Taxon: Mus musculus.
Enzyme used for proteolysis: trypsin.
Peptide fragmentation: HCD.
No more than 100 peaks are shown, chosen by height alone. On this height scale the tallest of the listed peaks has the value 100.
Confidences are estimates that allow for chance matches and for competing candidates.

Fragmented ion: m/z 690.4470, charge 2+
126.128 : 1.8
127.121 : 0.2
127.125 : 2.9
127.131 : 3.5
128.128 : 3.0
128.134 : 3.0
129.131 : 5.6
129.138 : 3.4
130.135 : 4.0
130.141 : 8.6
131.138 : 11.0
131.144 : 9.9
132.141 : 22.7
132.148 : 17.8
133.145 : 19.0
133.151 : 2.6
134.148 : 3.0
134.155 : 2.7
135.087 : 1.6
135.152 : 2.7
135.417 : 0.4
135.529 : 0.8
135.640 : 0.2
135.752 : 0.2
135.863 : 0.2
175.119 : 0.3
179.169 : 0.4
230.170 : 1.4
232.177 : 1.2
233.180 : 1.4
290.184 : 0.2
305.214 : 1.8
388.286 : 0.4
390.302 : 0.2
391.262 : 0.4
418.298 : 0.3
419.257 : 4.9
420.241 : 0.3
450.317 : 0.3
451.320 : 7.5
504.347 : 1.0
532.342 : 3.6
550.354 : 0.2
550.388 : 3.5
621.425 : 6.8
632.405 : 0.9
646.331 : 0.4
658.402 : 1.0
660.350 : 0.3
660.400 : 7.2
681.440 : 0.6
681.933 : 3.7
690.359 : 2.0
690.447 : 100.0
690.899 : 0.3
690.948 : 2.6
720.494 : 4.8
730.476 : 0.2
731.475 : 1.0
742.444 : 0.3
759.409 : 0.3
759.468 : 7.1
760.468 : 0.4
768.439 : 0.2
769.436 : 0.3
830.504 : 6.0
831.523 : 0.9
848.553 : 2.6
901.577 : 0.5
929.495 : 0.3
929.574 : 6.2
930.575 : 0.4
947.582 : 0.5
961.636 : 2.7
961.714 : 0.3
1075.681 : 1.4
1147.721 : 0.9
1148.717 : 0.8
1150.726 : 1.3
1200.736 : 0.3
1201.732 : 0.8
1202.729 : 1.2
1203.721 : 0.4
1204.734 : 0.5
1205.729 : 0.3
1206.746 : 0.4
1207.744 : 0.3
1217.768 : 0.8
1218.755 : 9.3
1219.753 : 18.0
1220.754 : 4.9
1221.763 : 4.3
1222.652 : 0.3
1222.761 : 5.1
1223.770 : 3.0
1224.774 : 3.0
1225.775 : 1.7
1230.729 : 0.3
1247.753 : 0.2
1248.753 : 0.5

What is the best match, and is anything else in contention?
(+304.21)-NLQVAVK(+304.21)
Confidence: almost certain

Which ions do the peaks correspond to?
690.447  precursor++
132.141  reporter ion
133.145  reporter ion
132.148  reporter ion
131.138  reporter ion
131.144  reporter ion
130.141  reporter ion
451.320  y1
660.400  b3
759.468  b4
621.425  y3
929.574  b6
830.504  b5
129.131  reporter ion
419.257  b1
720.494  y4
130.135  reporter ion
681.933  precursor-NH3++
532.342  b2
550.388  y2
127.131  reporter ion
129.138  reporter ion
128.128  reporter ion
128.134  reporter ion
134.148  reporter ion
127.125  reporter ion
134.155  reporter ion
961.636  y6
135.152  reporter ion
690.948  precursor++ iso1
848.553  y5
133.151  reporter ion
305.214  cleaved tag
126.128  reporter ion
504.347  a2
731.475  a4
831.523  y5-NH3
632.405  a3
681.440  precursor-H2O++
901.577  a6
391.262  a1
760.468  b4 iso1
930.575  b6 iso1
742.444  b4-NH3
127.121  reporter ion

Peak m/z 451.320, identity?
The signal at m/z 451.320 is annotated y1: the last residue (K), charge 1+.

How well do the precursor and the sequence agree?
By calculation the m/z is 690.4469, which means an error of +0.1 ppm.

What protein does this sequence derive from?
AP-1 complex subunit beta-1 (Ap1b1, O35643), residues 808 to 814; the same sequence is also encoded elsewhere (other genes: 1).

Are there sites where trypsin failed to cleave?
None.